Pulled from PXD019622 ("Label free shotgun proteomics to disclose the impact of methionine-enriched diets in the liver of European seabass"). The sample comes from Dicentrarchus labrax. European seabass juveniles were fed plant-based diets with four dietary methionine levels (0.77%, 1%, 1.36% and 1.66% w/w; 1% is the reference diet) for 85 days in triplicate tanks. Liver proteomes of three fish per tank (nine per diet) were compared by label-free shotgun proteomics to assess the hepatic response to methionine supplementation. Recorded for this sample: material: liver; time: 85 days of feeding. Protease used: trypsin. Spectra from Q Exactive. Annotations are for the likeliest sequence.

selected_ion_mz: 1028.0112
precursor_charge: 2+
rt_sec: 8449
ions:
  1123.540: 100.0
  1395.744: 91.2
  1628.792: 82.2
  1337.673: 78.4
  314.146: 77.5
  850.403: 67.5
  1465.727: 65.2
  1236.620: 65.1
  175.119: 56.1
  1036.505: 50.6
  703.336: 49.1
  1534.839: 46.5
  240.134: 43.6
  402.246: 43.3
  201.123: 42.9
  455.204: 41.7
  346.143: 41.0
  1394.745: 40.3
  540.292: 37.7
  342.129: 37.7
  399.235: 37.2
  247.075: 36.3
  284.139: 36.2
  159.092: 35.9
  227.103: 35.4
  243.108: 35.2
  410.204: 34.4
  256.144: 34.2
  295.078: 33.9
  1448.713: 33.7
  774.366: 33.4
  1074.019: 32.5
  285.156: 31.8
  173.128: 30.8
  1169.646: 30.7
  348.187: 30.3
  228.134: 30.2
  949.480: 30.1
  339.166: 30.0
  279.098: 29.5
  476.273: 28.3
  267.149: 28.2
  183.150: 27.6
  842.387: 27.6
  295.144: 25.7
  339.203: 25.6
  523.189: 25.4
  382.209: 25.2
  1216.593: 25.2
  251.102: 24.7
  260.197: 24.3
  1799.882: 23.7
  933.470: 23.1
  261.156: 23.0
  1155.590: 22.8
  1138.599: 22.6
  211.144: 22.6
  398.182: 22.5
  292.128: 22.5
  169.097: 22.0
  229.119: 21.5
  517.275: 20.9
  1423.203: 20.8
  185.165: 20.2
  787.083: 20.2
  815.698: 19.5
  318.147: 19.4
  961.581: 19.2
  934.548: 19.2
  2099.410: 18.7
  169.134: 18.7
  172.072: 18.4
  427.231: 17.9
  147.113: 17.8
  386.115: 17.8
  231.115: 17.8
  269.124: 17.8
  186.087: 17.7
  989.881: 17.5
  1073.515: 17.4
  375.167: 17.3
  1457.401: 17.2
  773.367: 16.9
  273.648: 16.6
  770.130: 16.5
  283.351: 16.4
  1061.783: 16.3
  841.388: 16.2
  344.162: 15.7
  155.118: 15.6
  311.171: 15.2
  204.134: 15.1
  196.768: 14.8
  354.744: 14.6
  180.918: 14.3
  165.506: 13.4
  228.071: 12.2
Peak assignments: 175.12 = y1 +R | 402.25 = y3 +NI | 517.28 = y4 +D | 703.34 = y6 +GE | 850.40 = y7 +F | 949.48 = y8 +V | 1036.51 = y9 +S | 1123.54 = y10 +S | 1236.62 = y11 +L | 1337.67 = y12 +T | 1465.73 = y13 +Q | 1628.79 = y14 +Y | 314.15 = b4 | 427.23 = b5 +I | 1448.71 = y13-NH3 | 410.20 = b5-NH3 | 399.24 = a5 | 243.11 = internal-ANG | 285.16 = internal-NGI
Peptide candidates:
1. AANGIYQTLSSVFGEDNIR	confident
Monoisotopic mass: 2054.0069 Da
Mass error: +0.5 ppm
Matched intensity: 33%
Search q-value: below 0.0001
Protein: BRI3-binding protein (bri3bp, A0A8C4GU39)
Location: 37-55
Measured neutral mass: 2054.008 Da